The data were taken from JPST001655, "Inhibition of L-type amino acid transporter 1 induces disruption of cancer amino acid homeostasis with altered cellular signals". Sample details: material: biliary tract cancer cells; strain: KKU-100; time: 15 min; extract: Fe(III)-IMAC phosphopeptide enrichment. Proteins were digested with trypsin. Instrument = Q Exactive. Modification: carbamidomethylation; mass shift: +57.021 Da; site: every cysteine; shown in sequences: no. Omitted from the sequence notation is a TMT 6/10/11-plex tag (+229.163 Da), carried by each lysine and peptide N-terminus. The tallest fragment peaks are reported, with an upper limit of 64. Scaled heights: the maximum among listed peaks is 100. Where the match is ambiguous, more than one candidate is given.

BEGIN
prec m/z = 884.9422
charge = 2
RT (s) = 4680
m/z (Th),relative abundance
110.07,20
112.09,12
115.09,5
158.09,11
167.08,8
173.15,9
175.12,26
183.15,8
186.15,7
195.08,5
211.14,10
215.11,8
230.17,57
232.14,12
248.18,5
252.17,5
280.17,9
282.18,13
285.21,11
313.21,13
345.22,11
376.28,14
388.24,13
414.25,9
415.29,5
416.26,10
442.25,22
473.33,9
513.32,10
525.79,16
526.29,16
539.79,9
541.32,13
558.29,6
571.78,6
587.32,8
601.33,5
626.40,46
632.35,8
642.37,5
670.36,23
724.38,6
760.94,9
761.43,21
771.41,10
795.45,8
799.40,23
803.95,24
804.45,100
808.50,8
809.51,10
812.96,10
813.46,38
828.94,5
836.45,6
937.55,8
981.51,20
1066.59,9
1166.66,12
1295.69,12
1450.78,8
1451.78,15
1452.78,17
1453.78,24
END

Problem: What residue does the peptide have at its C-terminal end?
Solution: The residue is arginine (R).

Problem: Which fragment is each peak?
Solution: y1 = 175.12, y2 = 232.14, y3 = 345.22, y4 = 416.26, y6 = 626.40, y1-NH3 = 158.09, y2-NH3 = 215.11, y8-H3PO4 = 808.50, y9-H3PO4 = 937.55, y10-H3PO4 = 1066.59, b2-CH4SO = 442.25, b3-CH4SO = 541.32, b4-CH4SO = 670.36, b5-CH4SO = 799.40, Imm-R-NH3 = 112.09, tag ion = 230.17

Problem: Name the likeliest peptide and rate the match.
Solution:
#1 M(ox)EVEELS(ph)PLALGR: 0.99

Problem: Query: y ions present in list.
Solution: y1, y2, y3, y4 and y6.

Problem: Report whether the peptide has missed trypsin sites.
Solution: No missed sites.